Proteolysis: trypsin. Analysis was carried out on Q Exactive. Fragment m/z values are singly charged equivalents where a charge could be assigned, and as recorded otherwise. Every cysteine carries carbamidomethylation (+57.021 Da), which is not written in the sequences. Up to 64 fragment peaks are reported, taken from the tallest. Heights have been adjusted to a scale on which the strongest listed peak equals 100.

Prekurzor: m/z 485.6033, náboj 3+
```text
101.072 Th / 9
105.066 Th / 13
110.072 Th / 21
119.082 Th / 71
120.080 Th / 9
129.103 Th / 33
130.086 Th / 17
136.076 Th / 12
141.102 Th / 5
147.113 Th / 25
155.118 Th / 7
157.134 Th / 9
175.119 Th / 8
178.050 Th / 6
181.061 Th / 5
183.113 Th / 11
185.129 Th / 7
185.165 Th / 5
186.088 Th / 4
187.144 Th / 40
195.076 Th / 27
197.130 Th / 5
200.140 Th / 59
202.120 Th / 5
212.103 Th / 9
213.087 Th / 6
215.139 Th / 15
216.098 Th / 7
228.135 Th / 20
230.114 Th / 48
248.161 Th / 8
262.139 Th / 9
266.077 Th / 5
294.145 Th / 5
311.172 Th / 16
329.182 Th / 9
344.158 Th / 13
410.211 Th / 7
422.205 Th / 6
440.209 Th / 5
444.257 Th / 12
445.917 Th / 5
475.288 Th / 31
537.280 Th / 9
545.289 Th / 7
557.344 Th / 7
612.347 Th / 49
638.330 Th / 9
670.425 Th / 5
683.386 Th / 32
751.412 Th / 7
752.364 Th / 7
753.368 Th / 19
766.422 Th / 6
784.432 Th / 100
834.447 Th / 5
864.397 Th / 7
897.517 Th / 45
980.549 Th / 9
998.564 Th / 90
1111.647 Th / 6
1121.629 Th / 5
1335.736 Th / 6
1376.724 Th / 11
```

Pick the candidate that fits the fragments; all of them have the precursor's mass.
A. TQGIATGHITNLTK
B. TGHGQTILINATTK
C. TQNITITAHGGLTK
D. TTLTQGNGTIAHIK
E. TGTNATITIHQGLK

C. Matched b and y fragment ions: 4 for A, 2 for B, 11 for C, 2 for D and 1 for E.

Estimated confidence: very high
Assigned peaks:
101.072  immonium Q
110.072  immonium H
129.103  y1-H2O
130.086  y1-NH3
147.113  y1
187.144  internal IT-CO
197.130  internal IT-H2O
200.140  internal NI-CO
202.120  a2
212.103  b2-H2O
213.087  b2-NH3
215.139  internal IT
228.135  internal NI
230.114  b2
248.161  y2
311.172  internal NIT-H2O
329.182  internal NIT
344.158  b3
475.288  y5
612.347  y6
683.386  y7
766.422  y8-H2O
784.432  y8
897.517  y9
980.549  y10-H2O
998.564  y10
1111.647  y11
1335.736  y13-H2O